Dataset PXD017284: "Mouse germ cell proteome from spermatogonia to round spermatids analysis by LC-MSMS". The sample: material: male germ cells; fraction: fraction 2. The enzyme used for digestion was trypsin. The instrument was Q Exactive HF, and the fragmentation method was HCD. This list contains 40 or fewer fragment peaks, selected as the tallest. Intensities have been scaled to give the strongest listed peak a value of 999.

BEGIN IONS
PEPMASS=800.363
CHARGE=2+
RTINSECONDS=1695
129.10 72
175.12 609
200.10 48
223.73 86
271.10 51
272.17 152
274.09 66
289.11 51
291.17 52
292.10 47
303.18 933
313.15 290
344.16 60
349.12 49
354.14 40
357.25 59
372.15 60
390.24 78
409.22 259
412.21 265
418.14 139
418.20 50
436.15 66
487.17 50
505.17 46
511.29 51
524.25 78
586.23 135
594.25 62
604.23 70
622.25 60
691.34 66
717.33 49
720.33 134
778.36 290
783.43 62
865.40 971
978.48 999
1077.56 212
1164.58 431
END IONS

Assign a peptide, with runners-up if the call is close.
SGSGM[Oxidation]SVISSSSVDQR (confidence 0.99)

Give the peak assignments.
| m/z | ion |
|---|---|
| 175.12 | y1 |
| 303.18 | y2 |
| 418.20 | y3 |
| 691.34 | y6 |
| 778.36 | y7 |
| 865.40 | y8 |
| 978.48 | y9 |
| 1077.56 | y10 |
| 1164.58 | y11 |
| 289.11 | b4 |
| 436.15 | b5 |
| 622.25 | b7 |
| 271.10 | b4-H2O |
| 372.15 | b5-CH4SO |
| 418.14 | b5-H2O |
| 505.17 | b6-H2O |
| 604.23 | b7-H2O |
| 717.33 | b8-H2O |
| 594.25 | a7 |
| 274.09 | int. SGM[Oxidation]-H2O |
| 292.10 | int. SGM[Oxidation] |
| 349.12 | int. GSGM[Oxidation] |

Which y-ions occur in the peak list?
y1, y2, y3, y6, y7, y8, y9, y10 and y11.

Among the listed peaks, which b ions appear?
b4, b5 and b7.